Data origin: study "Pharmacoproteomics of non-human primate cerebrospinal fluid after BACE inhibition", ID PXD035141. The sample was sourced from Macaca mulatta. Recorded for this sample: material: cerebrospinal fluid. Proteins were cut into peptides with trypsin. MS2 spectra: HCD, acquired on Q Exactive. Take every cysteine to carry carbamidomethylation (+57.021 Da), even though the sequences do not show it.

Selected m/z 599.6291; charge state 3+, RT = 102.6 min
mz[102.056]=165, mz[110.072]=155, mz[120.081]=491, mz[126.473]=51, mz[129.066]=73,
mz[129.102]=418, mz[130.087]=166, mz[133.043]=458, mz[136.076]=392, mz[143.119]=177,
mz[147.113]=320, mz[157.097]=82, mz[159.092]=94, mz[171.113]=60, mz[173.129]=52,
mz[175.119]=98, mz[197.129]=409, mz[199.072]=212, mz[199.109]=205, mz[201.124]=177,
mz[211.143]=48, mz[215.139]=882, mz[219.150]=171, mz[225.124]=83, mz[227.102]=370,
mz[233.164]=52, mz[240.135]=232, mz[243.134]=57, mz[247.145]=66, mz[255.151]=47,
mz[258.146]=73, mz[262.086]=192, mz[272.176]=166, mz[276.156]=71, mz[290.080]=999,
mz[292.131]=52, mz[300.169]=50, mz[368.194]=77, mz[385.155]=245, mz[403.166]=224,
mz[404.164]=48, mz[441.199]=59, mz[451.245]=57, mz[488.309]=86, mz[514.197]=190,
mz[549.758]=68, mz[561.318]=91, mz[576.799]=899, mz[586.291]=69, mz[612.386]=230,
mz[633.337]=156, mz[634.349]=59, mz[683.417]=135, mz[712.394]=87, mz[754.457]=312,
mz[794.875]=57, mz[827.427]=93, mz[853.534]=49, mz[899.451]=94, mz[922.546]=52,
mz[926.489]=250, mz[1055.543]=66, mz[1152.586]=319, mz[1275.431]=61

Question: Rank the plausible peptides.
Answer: EICEIPEVDSHLVEK
Confidence: near certain

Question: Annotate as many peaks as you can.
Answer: y10++ = 576.80; a2 = 215.14; imm. C(cam) = 133.04; y1-H2O = 129.10; y1 = 147.11; y10 = 1152.59; y8 = 926.49; b3-H2O = 385.16; b3 = 403.17; b4-H2O = 514.20; y1-NH3 = 130.09; a1 = 102.06; y11++ = 633.34; imm. H = 110.07; y7 = 827.43; y6 = 712.39; y4 = 488.31; b2-H2O = 225.12; y2-H2O = 258.15; y2 = 276.16; y9 = 1055.54; internal PEVD = 441.20; b2 = 243.13

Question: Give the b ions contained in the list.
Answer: b2 and b3.

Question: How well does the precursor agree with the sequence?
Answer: The error is -0.4 ppm relative to the theoretical m/z of 599.6293.

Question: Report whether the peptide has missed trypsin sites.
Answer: No missed sites.

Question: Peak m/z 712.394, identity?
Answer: Assignment for m/z 712.394: y6, i.e. the last 6 residues (SHLVEK), charge 1+.